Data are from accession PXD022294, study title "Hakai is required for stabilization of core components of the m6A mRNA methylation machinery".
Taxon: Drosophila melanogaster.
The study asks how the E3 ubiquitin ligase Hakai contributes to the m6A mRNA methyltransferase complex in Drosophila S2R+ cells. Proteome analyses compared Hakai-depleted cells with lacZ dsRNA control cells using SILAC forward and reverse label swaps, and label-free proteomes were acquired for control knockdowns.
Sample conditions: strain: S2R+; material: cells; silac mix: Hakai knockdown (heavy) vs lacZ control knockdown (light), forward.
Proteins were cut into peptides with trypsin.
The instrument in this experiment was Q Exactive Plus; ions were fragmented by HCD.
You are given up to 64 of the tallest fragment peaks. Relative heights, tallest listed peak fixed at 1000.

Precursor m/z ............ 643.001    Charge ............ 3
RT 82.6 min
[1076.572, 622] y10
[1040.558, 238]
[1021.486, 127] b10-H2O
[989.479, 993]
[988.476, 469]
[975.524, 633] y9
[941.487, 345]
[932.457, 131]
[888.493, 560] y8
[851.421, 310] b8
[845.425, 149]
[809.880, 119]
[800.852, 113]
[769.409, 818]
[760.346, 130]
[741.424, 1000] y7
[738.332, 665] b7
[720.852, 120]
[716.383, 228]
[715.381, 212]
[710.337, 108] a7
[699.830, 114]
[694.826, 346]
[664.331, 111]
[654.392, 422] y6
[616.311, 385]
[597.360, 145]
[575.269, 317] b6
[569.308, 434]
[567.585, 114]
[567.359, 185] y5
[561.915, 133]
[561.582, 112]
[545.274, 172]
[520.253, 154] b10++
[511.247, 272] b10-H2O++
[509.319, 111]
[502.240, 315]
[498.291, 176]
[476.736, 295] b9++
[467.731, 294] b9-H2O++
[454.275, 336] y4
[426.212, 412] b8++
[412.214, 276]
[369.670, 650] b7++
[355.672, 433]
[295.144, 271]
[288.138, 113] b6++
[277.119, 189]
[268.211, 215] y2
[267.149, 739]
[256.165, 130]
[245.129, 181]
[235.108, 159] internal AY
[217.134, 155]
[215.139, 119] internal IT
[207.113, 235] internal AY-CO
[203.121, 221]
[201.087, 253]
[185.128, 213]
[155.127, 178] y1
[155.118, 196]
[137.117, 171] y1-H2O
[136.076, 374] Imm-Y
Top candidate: GTHAHAYITSFSSIGELK(+8.01) - 99%
Modified residues: a heavy SILAC label on K18; Cleavages seen: 11 of 17; Protein match: Nicotinate phosphoribosyltransferase (Naprt, Q9VQX4); Protein positions: 221-238